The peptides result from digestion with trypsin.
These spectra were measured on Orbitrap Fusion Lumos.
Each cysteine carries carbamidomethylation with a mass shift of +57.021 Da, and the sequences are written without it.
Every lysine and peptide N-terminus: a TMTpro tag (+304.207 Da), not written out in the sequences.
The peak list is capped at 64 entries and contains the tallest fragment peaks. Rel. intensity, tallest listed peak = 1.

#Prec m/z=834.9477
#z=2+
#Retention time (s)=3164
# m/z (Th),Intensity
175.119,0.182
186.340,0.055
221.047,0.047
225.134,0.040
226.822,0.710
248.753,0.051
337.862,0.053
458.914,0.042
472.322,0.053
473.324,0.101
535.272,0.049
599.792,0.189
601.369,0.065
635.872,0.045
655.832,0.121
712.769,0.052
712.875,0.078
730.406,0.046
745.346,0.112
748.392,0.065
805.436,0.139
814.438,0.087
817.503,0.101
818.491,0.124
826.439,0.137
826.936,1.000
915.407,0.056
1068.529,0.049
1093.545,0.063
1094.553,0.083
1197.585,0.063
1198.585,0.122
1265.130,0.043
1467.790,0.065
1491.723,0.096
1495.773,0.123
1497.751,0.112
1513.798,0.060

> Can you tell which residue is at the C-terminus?
That is arginine (R).

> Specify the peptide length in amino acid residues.
Residues: 11.

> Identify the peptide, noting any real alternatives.
1. RDFSEEEIIAR: very high

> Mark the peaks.
* 175.119 = y1+
* 472.322 = y4+
* 601.369 = y5+
* 730.406 = y6+
* 1093.545 = y9+
* 1068.529 = b6+
* 1197.585 = b7+
* 655.832 = b8++
* 826.439 = precursor-NH3++
* 1094.553 = y9+ isotope

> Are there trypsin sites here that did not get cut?
After R1; 1 in total.

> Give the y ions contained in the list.
y1, y4, y5, y6 and y9.

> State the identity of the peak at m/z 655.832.
m/z 655.832 is b8++: the first 8 residues (RDFSEEEI), charge 2+.